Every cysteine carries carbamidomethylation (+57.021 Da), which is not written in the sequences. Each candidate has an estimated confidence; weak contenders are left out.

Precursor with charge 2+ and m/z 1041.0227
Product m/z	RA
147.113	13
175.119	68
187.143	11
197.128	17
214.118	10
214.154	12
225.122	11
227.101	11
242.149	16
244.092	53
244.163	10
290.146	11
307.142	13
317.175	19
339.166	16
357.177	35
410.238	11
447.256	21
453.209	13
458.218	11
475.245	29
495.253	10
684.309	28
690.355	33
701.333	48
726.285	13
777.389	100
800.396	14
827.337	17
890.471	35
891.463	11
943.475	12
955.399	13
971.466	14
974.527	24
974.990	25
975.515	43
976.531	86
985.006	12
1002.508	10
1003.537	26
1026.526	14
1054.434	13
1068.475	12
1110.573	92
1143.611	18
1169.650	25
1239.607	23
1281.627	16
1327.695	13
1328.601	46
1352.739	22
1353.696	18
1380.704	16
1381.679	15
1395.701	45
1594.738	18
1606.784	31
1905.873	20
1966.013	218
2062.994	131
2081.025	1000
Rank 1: DQLLSEREPVNVPEWNR (99%)
Modifications: none
Theoretical neutral mass: 2080.0338 Da
Precursor mass error: -1.4 ppm
Bond coverage: 10 of 16
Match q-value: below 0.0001
Neutral mass: 2080.031 Da
Order not shown by the fragments: L4-E6, P9-N11, P13-E14, W15-N16
What each peak is: 175.12 -> y1, 244.09 -> b2, 339.17 -> b3-H2O, 357.18 -> b3, 410.24 -> int(PVNV), 458.22 -> y3-NH3, 475.25 -> y3, 684.31 -> y5-NH3, 701.33 -> y5, 800.40 -> y6, 943.48 -> a8, 971.47 -> b8, 974.99 -> y16-NH3^2+, 1110.57 -> y9, 1239.61 -> y10, 1281.63 -> b11, 1380.70 -> b12, 1395.70 -> y11, 1594.74 -> y13-NH3, 1606.78 -> b14, 1966.01 -> y16, 2081.03 -> precursor
Another precursor seems to contribute: QLNVGFVQQIQTTCSACK/2 at m/z 1041.51, with 147.11 -> y1, 242.15 -> b2, 307.14 -> y2, 726.29 -> y6, 827.34 -> y7, 955.40 -> y8, 1068.48 -> y9

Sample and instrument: The sample under study is from Schistosoma mansoni. Sample details: material: male posterior third (back end); time: adult, 45 days after mouse infection; sex: male. The proteins were cleaved with trypsin.